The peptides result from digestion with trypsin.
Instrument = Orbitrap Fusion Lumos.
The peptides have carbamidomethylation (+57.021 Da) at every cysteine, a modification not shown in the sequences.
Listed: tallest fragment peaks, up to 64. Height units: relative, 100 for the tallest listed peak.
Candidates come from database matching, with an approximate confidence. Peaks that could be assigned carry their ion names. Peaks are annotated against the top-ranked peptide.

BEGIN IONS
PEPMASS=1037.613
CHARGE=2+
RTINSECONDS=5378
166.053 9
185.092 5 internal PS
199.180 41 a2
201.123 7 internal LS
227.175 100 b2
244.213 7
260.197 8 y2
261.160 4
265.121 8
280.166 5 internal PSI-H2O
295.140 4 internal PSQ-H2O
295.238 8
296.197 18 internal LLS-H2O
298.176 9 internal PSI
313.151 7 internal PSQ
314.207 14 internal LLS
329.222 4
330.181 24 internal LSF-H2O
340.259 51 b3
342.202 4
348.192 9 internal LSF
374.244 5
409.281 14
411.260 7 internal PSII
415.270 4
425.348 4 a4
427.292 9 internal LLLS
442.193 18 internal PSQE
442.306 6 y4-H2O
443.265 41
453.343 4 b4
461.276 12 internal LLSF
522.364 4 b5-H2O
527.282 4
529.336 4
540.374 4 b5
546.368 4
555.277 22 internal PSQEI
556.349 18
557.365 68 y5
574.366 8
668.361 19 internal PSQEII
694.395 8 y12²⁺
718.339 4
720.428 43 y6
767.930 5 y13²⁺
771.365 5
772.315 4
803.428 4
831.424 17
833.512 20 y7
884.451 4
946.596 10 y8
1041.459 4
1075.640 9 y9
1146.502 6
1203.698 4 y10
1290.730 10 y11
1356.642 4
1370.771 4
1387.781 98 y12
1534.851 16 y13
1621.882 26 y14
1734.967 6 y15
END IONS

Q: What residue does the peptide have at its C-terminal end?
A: Lysine (K)

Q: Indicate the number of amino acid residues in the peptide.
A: Length: 18 residues.

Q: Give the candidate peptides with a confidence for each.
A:
- LLLLSFPSQEIIYPSIIK (0.99)

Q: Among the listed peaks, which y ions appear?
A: y2, y5, y6, y7, y8, y9, y10, y11, y12, y13, y14 and y15.

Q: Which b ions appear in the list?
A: b2, b3, b4 and b5.

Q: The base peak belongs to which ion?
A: That's b2 at m/z 227.175, in other words the first 2 residues (LL), charge 1+.